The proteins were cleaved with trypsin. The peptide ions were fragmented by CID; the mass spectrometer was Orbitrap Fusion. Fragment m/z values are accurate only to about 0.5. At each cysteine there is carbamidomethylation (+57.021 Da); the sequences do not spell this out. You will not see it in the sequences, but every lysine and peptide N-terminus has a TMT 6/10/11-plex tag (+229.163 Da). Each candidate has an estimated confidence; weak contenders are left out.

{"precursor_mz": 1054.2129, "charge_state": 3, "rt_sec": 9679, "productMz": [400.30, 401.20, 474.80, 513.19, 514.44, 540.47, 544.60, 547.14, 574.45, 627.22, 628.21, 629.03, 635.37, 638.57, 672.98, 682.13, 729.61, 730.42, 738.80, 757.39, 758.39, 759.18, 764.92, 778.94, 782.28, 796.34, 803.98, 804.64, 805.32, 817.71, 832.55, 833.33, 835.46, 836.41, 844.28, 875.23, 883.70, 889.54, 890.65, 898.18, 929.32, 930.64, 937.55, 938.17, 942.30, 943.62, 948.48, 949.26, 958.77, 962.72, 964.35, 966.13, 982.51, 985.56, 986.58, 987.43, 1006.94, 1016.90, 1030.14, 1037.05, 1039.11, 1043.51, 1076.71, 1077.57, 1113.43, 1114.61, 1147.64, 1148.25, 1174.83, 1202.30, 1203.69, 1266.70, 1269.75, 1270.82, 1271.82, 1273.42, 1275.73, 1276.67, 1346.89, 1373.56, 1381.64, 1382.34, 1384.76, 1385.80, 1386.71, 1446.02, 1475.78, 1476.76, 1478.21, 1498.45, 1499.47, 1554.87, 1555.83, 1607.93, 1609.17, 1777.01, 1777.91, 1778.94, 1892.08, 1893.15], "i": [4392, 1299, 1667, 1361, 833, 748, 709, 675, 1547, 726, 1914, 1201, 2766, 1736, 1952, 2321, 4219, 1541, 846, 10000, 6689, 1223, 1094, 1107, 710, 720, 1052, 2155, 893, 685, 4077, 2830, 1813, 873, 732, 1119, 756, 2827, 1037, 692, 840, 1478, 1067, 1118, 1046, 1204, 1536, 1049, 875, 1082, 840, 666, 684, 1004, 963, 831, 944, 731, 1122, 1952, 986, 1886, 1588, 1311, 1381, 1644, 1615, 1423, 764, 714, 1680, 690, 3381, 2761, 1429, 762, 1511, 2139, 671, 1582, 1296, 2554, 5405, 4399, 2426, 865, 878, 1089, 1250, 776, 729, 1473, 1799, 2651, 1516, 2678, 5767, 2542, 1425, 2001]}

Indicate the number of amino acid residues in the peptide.
Peptide length = 26 residues.

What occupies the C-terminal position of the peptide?
Residue: arginine (R).

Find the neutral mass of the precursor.
It comes to 3159.617 Da, via (m/z − 1.00728) × 3.

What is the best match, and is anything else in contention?
EYLEALQAQSLMGIDPETGQPLFQPR (0.99)

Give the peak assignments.
400.30: y3; 401.20: y3 isotope; 635.37: b3 or y11^2+; 757.39: y6; 832.55: b13^2+; 835.46: b5; 836.41: b5 isotope; 930.64: b6-18; 937.55: b15-18^2+; 943.62: y17^2+; 948.48: b6; 1043.51: y9 or y19^2+; 1076.71: b7; 1077.57: b7 isotope; 1147.64: b8; 1269.75: y11; 1270.82: y11 isotope; 1275.73: b9; 1384.76: y12; 1385.80: y12 isotope; 1475.78: b11; 1554.87: y14; 1777.01: b14; 1892.08: b15; 1893.15: b15 isotope

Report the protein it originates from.
EF-hand domain-containing protein (PAPYR_8418, A0ABQ8UE53), residues 647 to 672.